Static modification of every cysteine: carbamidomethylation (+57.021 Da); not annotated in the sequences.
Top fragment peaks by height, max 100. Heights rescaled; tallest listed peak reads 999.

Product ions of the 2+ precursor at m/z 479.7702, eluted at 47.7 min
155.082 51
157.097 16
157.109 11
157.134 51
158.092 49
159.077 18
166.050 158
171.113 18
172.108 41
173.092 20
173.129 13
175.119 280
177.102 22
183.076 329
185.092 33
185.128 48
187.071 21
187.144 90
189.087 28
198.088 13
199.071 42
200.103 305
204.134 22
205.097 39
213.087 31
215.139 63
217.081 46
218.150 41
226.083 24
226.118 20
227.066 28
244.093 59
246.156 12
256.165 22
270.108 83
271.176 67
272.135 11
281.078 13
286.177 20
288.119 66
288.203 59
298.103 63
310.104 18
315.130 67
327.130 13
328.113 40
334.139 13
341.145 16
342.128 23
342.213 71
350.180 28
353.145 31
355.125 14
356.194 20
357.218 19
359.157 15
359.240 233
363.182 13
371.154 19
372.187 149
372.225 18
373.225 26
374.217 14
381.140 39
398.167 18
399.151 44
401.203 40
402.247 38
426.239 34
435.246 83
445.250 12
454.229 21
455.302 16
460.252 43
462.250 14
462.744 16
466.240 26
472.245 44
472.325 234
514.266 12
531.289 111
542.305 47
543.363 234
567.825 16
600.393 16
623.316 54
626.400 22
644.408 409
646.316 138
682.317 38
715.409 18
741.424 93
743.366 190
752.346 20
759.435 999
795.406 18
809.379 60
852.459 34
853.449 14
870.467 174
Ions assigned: 155.082 [internal TA-H2O] | 157.109 [y1-H2O] | 157.134 [internal AI-CO] | 158.092 [y1-NH3] | 172.108 [a2] | 173.092 [internal TA] | 175.119 [y1] | 183.076 [b2-NH3] | 185.128 [internal AI] | 189.087 [internal DT-CO] | 199.071 [internal DT-H2O] | 200.103 [b2] | 217.081 [internal DT] | 244.093 [internal QD] | 256.165 [internal AIA] | 270.108 [internal DTA-H2O] | 271.176 [y2-NH3] | 286.177 [internal TAI] | 288.119 [internal DTA] | 288.203 [y2] | 298.103 [b3-NH3] | 315.130 [b3] | 342.213 [y3-NH3] | 359.240 [y3] | 398.167 [b4-H2O] | 399.151 [b4-NH3] | 401.203 [internal DTAI] | 435.246 [y8-H2O++] | 455.302 [y4-NH3] | 472.325 [y4] | 543.363 [y5] | 626.400 [y6-H2O] | 644.408 [y6] | 741.424 [y7-H2O] | 759.435 [y7] | 870.467 [y8-NH3]
Match: AQDTAIAIR
Estimated confidence: high, 99%
Elemental formula: C40H71N13O14 | Theoretical neutral mass: 957.5243 Da | Share of listed intensity explained: 66% | Cleavages seen: 7 of 8 | Protein match: Heparinase II/III-like C-terminal domain-containing protein (SPO3375, Q5LN37) | Neutral mass: 957.526 Da | Residues the ladder does not order: A1-Q2
Likely interfering peptide: FGEYSPTR/2 at m/z 478.73, with 205.097 [b2] | 334.139 [b3] | 460.252 [y4] | 623.316 [y5] | 809.379 [y7]

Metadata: The study covers Alteromonas macleodii and Ruegeria pomeroyi DSS-3. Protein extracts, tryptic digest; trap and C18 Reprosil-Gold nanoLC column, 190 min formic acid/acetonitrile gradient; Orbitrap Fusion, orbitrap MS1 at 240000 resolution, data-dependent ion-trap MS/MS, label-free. Recorded for this sample: strain: DSS-3; material: cells; medium: glucose + acetate. Digestion was done with trypsin. Instrument of acquisition: Orbitrap Fusion.